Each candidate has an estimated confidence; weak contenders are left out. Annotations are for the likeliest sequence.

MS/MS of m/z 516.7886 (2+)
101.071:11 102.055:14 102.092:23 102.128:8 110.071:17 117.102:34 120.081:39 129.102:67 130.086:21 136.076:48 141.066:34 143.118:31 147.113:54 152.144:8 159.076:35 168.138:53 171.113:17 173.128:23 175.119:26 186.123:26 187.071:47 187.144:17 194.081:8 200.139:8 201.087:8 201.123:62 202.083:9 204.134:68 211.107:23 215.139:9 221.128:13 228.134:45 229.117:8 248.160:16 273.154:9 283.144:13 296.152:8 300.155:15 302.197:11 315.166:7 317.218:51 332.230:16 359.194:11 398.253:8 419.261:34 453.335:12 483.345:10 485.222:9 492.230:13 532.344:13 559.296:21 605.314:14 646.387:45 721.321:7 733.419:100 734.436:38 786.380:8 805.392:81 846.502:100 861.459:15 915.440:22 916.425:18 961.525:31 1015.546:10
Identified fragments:
733.419: y7
846.502: y8
129.102: y1-H2O
147.113: y1
187.071: b2
646.387: y6
159.076: a2
419.261: y4
961.525: y9
130.086: y1-NH3
332.230: y3
300.155: b3
532.344: y5
273.154: int SGK
315.166: int LSN
Proposed peptide: ADLSNISGKK (0.98)
Modified residues: none
Theoretical neutral mass: 1031.5611 Da
Bond coverage: 8 of 9
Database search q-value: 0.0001
Observed mass: 1031.563 Da
Residues whose order the peaks leave open: G8-K9

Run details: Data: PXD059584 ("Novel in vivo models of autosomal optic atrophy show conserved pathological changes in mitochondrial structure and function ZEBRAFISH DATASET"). The sample is from Danio rerio. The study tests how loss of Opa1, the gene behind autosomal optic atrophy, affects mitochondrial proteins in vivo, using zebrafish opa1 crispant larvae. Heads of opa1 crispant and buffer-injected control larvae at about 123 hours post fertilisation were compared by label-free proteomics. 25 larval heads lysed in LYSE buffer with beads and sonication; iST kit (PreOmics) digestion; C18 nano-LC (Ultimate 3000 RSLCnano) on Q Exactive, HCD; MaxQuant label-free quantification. Experimental condition: material: larval heads. Proteins were proteolysed with trypsin. Acquired on Q Exactive. Fragment m/z values are singly charged equivalents where a charge could be assigned, and as recorded otherwise.